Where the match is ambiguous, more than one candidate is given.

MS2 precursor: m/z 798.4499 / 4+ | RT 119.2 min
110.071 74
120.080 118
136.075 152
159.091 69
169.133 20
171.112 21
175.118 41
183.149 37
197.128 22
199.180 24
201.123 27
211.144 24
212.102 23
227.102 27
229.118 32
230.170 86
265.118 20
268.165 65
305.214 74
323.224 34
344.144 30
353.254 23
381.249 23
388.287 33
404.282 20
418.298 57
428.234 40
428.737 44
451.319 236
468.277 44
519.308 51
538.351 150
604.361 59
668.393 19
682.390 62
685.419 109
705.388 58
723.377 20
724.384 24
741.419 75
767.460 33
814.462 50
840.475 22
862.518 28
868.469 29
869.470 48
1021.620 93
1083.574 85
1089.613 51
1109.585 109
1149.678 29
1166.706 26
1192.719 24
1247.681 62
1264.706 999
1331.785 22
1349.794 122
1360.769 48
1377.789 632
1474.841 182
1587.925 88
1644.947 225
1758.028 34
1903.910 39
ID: (+304.21)-IRPGGVHQDLPLGLLDDIYEFSK(+304.21)
Confidence: 99%
Elemental formula: C134[13C]14H234N32[15N]4O41
Share of listed intensity explained: 73%
Backbone bonds with an ion: 13 of 22
Protein: NADH dehydrogenase [ubiquinone] iron-sulfur protein 2, mitochondrial (Ndufs2, Q91WD5)
Protein's organism: Mus musculus
Precursor neutral mass: 3189.770 Da
Order taken from the database: R2-H7, L15-Y19
Marked peaks:
b9 1264.706
b10 1377.789
y1 451.319
b13 1644.947
b11 1474.841
immonium Y 136.075
y2 538.351
a10 1349.794
immonium F 120.080
y3 685.419
b7 1021.620
b12 1587.925
cleaved tag 305.214
immonium H 110.071
PLG internal 268.165
b9-NH3 1247.681
b1 418.298
y4 814.462
b10-NH3 1360.769
LP-CO internal 183.149
b14 1758.028
DL internal 229.118
LDD internal 344.144
b8 1149.678
DL-CO internal 201.123
LP internal 211.144
LPLG internal 381.249
PGG internal 212.102
LG internal 171.112
y3-NH3 668.393

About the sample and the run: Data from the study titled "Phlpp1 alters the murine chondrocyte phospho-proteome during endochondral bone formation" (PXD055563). Species: Mus musculus. Recorded for this sample: material: chondrocytes; extract: total protein (unenriched); fraction: 10. Proteolysis: trypsin. Acquisition instrument: Orbitrap Fusion Lumos.